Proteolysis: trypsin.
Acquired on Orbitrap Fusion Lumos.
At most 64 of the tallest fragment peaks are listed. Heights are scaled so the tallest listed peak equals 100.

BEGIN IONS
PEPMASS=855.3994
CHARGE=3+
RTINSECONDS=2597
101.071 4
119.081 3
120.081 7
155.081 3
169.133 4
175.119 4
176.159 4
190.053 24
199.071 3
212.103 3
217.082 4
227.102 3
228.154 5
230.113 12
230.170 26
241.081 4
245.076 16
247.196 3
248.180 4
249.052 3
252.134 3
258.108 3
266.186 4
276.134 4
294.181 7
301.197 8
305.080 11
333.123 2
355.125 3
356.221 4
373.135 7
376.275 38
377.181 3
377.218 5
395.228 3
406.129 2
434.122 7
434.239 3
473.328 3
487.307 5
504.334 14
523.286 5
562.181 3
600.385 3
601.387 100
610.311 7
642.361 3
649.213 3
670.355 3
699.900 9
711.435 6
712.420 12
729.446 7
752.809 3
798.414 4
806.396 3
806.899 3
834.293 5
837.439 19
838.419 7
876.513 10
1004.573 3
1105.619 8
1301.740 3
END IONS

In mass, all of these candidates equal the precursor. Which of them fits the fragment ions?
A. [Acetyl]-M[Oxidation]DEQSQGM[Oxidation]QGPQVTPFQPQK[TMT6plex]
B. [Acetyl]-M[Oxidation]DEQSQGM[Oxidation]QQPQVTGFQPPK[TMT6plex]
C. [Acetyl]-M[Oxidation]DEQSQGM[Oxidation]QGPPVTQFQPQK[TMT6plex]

(C)

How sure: 99%
Fragment annotation:
101.071 → imm(Q)
120.081 → imm(F)
155.081 → int. GP
190.053 → b(1)
212.103 → int. TQ-H2O
217.082 → int. DE-CO
230.113 → int. TQ
230.170 → whole tag
241.081 → b(2)-CH4SO
245.076 → int. DE
252.134 → int. GPP
258.108 → int. EQ
276.134 → int. QF
294.181 → int. PPV
301.197 → y(3)(2+)
305.080 → b(2)
333.123 → int. QGM[Oxidation]
355.125 → int. DEQ-H2O
373.135 → int. DEQ
376.275 → y(1)
377.181 → int. TQF
395.228 → int. PPVT
406.129 → a(3)
434.122 → b(3)
487.307 → y(2)-NH3
504.334 → y(2)
523.286 → int. PPVTQ
562.181 → b(4)
601.387 → y(3)
649.213 → b(5)
670.355 → int. PPVTQF
699.900 → y(10)(2+)
711.435 → y(4)-H2O
712.420 → y(4)-NH3
729.446 → y(4)
834.293 → b(7)
876.513 → y(5)
1004.573 → y(6)
1105.619 → y(7)
1301.740 → y(9)